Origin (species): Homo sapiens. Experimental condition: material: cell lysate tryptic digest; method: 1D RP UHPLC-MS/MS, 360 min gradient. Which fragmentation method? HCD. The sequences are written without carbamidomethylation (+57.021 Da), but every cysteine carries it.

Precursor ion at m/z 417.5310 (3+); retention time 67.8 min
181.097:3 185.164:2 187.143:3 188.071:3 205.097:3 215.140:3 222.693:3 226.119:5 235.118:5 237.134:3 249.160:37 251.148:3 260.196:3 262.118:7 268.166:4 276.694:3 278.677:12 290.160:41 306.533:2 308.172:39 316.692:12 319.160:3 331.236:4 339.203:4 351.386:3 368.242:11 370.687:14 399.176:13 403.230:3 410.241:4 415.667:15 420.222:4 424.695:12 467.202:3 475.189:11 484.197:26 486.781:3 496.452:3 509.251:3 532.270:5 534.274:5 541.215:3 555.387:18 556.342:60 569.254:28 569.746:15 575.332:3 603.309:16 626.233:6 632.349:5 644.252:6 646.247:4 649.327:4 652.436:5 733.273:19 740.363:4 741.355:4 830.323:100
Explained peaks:
y1 205.097
y2 262.118
internal-GIH 308.172
y3 399.176
y7^2 415.667
y8-H2O^2 475.189
y8^2 484.197
y10^2 569.254
internal-PSSCHG 626.233
y5 646.247
y6 733.273
y7 830.323
Proposed peptide: LGIHPSSCHGW
Certainty: high
Mods: only the fixed ones | Monoisotopic mass: 1249.5662 Da | Precursor mass error: +3.9 ppm | Protein: L-lactate dehydrogenase B chain (LDHB, P07195) | Protein positions: 179-189 | Taxon: Homo sapiens | Order not shown by the fragments: G2-I3, S7-C8